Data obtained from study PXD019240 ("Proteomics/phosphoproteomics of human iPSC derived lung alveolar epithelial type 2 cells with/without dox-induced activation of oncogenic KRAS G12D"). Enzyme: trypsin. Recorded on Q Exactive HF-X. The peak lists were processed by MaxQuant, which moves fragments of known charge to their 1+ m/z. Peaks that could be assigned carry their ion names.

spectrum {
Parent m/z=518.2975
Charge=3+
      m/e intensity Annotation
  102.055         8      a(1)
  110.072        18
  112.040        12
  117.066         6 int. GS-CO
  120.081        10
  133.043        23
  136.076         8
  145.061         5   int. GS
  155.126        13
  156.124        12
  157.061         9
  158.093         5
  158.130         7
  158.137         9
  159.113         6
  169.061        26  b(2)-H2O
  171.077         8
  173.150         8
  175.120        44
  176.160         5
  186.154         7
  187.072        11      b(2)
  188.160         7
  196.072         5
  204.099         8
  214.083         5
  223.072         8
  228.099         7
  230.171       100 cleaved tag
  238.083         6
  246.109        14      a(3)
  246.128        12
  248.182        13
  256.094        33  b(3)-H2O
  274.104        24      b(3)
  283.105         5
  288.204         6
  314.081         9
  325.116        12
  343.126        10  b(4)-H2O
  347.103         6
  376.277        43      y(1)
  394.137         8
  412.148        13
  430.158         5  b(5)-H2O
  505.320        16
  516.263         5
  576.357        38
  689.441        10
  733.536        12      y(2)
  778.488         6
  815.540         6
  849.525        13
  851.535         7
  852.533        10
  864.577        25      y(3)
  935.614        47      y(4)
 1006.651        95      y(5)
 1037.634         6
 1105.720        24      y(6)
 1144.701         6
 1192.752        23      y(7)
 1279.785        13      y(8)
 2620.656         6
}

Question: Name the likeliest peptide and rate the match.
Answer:
  [Acetyl]-SGSSSVAAMK[TMT6plex]K[TMT6plex] | high

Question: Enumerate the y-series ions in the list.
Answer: y1, y2, y3, y4, y5, y6, y7 and y8.